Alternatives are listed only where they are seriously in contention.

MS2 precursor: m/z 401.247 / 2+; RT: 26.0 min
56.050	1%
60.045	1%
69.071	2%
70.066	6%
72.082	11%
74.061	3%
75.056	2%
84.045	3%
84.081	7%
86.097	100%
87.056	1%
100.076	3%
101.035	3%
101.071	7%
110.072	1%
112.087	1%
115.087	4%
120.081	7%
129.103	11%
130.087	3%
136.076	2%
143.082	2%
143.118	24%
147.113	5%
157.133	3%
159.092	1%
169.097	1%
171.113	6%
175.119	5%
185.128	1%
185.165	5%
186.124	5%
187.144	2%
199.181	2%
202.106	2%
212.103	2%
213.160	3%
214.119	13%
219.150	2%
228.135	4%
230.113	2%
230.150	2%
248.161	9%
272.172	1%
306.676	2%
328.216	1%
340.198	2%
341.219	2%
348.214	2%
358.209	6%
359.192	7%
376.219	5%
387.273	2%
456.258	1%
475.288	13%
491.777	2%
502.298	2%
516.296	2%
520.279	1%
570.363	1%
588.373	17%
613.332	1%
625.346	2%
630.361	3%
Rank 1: (carb)-GILVQTK [85%]
Calculated monoisotopic mass: 800.4756 Da
Cleavages seen: 6 of 6
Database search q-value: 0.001
Protein match: Histone H1.2 (H1-2, P15864)
Location: 91-97
Organism: Mus musculus
Observed mass: 800.479 Da
Residues the ladder does not order: none
Fragment matches: 72.082 V immonium, 74.061 T immonium, 84.045 Q-NH3 immonium, 84.081 K-NH3 immonium, 86.097 L/I immonium, 101.035 b1, 101.071 Q immonium, 129.103 y1-H2O, 130.087 y1-NH3, 147.113 y1, 185.165 LV-CO internal, 186.124 a2, 212.103 QT-H2O internal, 213.160 LV internal, 214.119 b2, 228.135 VQ internal, 230.113 QT internal, 230.150 y2-H2O, 248.161 y2, 341.219 LVQ internal, 358.209 y3-H2O, 359.192 y3-NH3, 376.219 y3, 475.288 y4, 570.363 y5-H2O, 588.373 y5

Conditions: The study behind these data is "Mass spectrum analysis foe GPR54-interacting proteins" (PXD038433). Species of origin: Mus musculus. The study asks how the GPCR Gpr54, activated by kisspeptin-10 (Kp-10), controls Src kinase activity in osteoclasts. Gpr54 was immunoprecipitated from RAW264.7 macrophage lysates with or without 20 minutes of Kp-10 treatment, and co-precipitated proteins, especially phosphatases, were identified by label-free mass spectrometry. Conditions of this sample: strain: RAW264.7; material: macrophage cell line whole-cell lysate; time: 20 minutes; extract: anti-Gpr54 immunoprecipitation, on-bead tryptic digest. Digestion: trypsin. These are HCD spectra acquired on Q Exactive.